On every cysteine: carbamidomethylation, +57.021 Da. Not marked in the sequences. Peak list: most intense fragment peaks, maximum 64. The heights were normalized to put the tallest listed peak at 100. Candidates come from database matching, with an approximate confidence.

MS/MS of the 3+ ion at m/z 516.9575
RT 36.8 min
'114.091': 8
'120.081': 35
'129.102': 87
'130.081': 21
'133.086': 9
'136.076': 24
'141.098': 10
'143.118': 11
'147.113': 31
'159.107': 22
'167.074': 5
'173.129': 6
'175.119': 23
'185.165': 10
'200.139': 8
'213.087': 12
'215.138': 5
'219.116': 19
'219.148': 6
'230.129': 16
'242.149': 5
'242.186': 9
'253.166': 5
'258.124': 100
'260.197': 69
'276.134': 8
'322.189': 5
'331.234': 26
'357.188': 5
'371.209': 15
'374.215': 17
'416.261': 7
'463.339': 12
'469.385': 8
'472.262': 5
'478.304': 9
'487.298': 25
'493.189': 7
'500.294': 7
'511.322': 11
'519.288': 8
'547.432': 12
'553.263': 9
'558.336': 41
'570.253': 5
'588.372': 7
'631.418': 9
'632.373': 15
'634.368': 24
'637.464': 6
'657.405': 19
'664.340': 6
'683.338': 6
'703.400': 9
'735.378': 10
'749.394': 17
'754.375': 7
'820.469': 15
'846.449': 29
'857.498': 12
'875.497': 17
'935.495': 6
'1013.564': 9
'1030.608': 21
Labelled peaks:
imm Y 136.076
y1 175.119
a2 219.116
a3 276.134
y3-NH3 357.188
y3 374.215
y4 487.298
y5 558.336
y6 657.405
y7 820.469
y9 1030.608
Peptide call: M(+15.99)VGSKPLYVALAQR
Match probability: 0.99
Modifications: oxidation on M1; Formula: C69H117N19O19S; Monoisotopic mass: 1547.8494 Da; Precursor error: +0.8 ppm; Cleavages seen: 7 of 13; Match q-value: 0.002; Precursor neutral mass: 1547.851 Da
Probable co-eluting peptide: SVPDFAAAVR (2+, m/z 516.78): y4 416.261, y6 634.368, y7 749.394, y8 846.449

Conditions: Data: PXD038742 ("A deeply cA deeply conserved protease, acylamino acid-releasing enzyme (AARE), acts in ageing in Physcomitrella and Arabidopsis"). Sample details: organism: Physcomitrella patens. The enzyme used for digestion was trypsin. Acquisition was done on Q Exactive.